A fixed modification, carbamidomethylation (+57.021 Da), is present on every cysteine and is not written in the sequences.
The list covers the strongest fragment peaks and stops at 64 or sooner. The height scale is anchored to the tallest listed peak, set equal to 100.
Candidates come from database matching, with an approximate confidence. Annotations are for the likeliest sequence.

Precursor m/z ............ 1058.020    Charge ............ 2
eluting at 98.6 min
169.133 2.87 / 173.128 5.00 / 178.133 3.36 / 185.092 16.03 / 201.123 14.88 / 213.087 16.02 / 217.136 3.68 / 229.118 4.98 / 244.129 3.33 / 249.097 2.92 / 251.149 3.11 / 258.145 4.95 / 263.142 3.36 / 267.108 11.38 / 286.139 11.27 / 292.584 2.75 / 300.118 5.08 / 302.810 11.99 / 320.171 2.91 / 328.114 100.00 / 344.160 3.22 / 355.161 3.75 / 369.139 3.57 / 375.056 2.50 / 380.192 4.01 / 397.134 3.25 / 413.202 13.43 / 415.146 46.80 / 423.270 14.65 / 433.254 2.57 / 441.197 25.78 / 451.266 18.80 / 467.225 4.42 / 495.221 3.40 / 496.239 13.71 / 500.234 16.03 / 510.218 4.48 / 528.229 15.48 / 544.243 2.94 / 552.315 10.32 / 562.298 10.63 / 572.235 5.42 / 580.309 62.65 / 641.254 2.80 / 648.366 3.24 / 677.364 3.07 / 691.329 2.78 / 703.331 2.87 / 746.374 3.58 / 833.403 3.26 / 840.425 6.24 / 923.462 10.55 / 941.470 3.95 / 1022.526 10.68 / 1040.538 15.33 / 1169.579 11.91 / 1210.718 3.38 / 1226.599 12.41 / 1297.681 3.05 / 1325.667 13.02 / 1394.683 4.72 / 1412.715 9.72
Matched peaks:
a2 173.128
b2 201.123
int(GVS) 244.129
y2 263.142
int(VEG) 286.139
int(SPD) 300.118
int(PDD) 328.114
int(LHE) 380.192
int(SPDD) 415.146
a4 423.270
b4-H2O 433.254
int(PDDL) 441.197
b4 451.266
int(SLHE) 467.225
a5 552.315
b5-H2O 562.298
int(PDDLM) 572.235
b5 580.309
b6 677.364
y6 703.331
b14-H2O^2 746.374
b7 840.425
b8-H2O 923.462
b8 941.470
b9-H2O 1022.526
b9 1040.538
b10 1169.579
b11 1226.599
a12 1297.681
b12 1325.667
b13-H2O 1394.683
b13 1412.715
Top candidate: LSLHEPYTVEGVSPDDLML
Confidence in the match: almost certain, 99%
Theoretical neutral mass: 2114.0242 Da; Neutral mass: 2114.025 Da; Termini: one end was not made by the enzyme; Order taken from the database: L1-S2, L3-H4, P14-L17, M18-L19

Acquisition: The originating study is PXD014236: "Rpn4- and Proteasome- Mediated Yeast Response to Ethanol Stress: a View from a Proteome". Taxon: Saccharomyces cerevisiae. Digestion of the proteins employed trypsin. Mass spectrometer used: Q Exactive HF.